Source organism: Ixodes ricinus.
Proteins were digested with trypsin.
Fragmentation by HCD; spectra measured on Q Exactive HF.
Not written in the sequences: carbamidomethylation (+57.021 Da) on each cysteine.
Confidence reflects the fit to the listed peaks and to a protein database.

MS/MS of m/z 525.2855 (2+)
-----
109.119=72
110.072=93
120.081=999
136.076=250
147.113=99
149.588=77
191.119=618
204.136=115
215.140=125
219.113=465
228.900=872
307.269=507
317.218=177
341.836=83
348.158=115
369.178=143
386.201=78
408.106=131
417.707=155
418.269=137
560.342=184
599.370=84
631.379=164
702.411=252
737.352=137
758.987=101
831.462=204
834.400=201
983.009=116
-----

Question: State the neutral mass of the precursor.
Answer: 1048.556 Da, where the mass equals 2 times (m/z − 1.00728).

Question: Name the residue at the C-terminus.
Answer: Lysine, K.

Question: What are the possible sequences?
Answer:
  FAEAAAATLGK, almost certain

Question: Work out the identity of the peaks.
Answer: y_1 at 147.113 | y_2 at 204.136 | y_3 at 317.218 | y_4 at 418.269 | y_6 at 560.342 | y_7 at 631.379 | y_8 at 702.411 | y_9 at 831.462 | b_2 at 219.113 | b_3 at 348.158 | a_2 at 191.119 | int TL at 215.140 | Imm-F at 120.081

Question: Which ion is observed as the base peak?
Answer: The ion observed at m/z 120.081 is Imm-F. It represents the immonium ion of phenylalanine.

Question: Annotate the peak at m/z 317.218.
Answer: At m/z 317.218: y_3, corresponding to the last 3 residues (LGK), charge 1+.